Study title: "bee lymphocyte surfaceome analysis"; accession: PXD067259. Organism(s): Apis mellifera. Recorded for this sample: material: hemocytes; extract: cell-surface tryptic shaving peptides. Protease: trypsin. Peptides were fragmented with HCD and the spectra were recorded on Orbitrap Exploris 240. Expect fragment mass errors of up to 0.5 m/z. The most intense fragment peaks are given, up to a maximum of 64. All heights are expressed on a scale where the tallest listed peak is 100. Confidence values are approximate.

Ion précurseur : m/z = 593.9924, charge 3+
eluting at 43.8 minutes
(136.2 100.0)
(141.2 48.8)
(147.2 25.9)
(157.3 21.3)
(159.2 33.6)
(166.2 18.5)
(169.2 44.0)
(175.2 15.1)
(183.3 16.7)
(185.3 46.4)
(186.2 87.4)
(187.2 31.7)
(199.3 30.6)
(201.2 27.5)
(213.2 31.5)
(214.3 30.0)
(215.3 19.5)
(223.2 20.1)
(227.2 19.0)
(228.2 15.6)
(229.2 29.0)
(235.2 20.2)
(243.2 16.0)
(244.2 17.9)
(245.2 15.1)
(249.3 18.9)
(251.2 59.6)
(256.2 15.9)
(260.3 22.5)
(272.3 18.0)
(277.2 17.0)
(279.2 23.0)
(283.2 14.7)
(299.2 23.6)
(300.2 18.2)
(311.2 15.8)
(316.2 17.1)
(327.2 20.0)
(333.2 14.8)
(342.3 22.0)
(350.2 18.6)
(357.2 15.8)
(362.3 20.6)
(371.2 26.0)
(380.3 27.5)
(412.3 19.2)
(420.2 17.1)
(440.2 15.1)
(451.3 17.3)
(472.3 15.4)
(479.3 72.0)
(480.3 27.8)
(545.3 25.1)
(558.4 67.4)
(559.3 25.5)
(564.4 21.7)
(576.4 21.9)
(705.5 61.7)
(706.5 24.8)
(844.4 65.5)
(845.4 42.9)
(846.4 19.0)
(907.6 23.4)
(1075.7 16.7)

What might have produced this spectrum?
HLEVILPASDFPSNLK
Confidence: firm

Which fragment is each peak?
147.2 [y1] | 223.2 [a2] | 243.2 [y2-17] | 251.2 [b2] | 260.3 [y2] | 362.3 [b3-18] | 380.3 [b3] | 479.3 [b4] | 480.3 [b4 isotope] | 558.4 [y5] | 559.3 [y5 isotope] | 564.4 [a5] | 705.5 [y6 or b6] | 907.6 [y8] | 1075.7 [y10 or b10]

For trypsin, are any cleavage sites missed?
Missed sites: 0.

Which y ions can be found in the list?
y1, y2, y5 and y8.

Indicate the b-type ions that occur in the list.
b2, b3 and b4.

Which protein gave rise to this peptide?
Lysosome-associated membrane glycoprotein 5 (LOC409495, A0A7M7R9E0), residues 226 to 241.